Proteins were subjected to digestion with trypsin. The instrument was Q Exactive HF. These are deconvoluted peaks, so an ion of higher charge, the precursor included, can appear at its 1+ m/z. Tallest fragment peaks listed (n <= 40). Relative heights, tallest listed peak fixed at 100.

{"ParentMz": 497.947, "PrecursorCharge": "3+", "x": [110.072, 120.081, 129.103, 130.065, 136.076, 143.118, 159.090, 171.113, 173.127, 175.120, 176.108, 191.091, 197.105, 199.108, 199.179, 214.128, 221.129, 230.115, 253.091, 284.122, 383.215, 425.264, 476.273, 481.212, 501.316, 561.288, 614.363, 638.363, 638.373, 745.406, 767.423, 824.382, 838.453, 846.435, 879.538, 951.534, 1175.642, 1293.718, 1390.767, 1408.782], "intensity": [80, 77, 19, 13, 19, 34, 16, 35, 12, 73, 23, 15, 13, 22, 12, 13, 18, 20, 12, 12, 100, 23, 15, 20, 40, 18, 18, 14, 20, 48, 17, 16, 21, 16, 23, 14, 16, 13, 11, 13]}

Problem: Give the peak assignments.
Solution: y1 +R = 175.120, y5 = 501.316, y6 +H = 638.373, y7 +E = 767.423, y8 +A = 838.453, y9 +L = 951.534, y9^2 = 476.273, y12 +TQL = 1293.718, y13 +P = 1390.767, b2 +TP = 199.108, y2-H2O = 214.128, y11-NH3 = 1175.642, y12-H2O^2 = 638.363, a2 = 171.113, imm. H = 110.072

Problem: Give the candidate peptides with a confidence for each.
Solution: TPTQLLAEHGVLGR 99%

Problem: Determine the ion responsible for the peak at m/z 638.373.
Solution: Peak at m/z 638.373, assigned y6: the last 6 residues (HGVLGR), charge 1+.

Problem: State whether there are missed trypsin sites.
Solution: There are none.

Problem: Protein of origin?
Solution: 8-oxoguanine deaminase (SRIMR7_24830, A0ABY3Z5G1), residues 271 to 284.

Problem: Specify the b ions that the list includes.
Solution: b2.